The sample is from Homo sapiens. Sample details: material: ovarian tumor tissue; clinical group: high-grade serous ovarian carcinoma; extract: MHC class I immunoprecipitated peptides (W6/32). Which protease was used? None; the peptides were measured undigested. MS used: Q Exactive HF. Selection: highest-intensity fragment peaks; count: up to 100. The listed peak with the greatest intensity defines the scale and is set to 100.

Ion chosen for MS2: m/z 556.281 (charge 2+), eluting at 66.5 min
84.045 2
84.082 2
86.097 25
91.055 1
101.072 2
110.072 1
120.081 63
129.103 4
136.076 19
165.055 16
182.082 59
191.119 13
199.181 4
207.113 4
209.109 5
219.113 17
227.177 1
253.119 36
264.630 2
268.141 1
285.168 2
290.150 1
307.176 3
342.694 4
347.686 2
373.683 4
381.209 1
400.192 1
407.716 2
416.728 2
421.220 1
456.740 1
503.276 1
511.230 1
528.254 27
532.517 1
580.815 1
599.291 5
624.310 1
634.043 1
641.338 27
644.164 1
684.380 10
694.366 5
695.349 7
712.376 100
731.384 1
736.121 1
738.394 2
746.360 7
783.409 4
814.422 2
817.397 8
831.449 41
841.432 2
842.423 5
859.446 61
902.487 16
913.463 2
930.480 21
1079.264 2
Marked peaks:
ion	m/z
y1 +Y	182.082
y2 +A	253.119
y3 +F	400.192
b2 +QR	285.168
b4 +QD	528.254
b4 2+	264.630
b5 +I	641.338
b6 +A	712.376
b7 +F	859.446
b8 +A	930.480
b2-NH3	268.141
b4-NH3	511.230
b5-NH3	624.310
b6-H2O	694.366
b6-NH3	695.349
b6-H2O 2+	347.686
b7-H2O	841.432
b7-NH3	842.423
b7-H2O 2+	421.220
b8-NH3	913.463
b8-H2O 2+	456.740
a1	101.072
a6	684.380
a7	831.449
a8	902.487
internal AF-CO	191.119
internal AF	219.113
internal AFA	290.150
imm(Q-NH3)	84.045
imm(L/I)	86.097
imm(F)	120.081
imm(Y)	136.076
Ranking:
1) QRQDIAFAY 99%
Formula: C50H74N14O15 | Theoretical neutral mass: 1110.5458 Da | Explained intensity: 87% | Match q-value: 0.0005 | Protein match: Annexin A2 (ANXA2, P07355) | Residues whose order the peaks leave open: Q1-R2, Q3-D4